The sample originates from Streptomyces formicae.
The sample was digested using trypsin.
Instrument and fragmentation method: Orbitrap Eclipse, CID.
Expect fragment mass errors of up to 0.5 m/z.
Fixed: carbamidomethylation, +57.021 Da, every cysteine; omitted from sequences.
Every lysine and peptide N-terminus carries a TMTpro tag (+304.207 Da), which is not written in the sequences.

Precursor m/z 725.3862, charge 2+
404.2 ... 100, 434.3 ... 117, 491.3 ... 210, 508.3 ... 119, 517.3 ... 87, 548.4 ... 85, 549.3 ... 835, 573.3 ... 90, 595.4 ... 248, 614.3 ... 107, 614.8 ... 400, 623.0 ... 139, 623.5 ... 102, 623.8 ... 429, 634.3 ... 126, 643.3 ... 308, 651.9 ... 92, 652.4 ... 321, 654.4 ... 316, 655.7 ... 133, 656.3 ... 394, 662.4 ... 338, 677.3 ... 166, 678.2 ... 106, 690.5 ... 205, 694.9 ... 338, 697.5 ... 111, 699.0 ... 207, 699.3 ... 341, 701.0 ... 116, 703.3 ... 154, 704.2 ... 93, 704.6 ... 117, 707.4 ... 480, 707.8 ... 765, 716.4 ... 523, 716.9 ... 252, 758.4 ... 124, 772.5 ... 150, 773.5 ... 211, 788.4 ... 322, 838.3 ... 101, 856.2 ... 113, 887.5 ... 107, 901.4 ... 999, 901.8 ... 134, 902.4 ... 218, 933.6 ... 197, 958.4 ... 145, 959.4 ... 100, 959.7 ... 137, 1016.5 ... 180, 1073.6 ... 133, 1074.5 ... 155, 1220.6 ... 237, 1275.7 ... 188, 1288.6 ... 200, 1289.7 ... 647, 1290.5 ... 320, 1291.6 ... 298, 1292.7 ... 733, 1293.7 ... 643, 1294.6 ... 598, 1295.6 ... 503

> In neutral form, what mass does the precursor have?
With 1.00728 as the proton mass, (m/z − 1.00728) × 2 = 1448.758 Da.

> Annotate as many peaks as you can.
{"788.4": "y7", "901.4": "y8 +L", "1016.5": "y9 +D", "434.3": "b1 +E", "549.3": "b2 +D", "662.4": "b3 +L", "887.5": "b6 +PAG", "1073.6": "b7 +W", "1275.7": "b9 +TT", "634.3": "a3", "716.4": "prec-H2O++"}

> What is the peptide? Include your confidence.
EDLPAGWTTR
Probability correct: 0.99

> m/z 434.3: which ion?
mz=434.3; ion=b1; description=the first residue (E), charge 1+

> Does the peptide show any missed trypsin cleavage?
Count: 0.

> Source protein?
NADH-quinone oxidoreductase subunit D (nuoD, A0A291QD97), residues 178 to 187.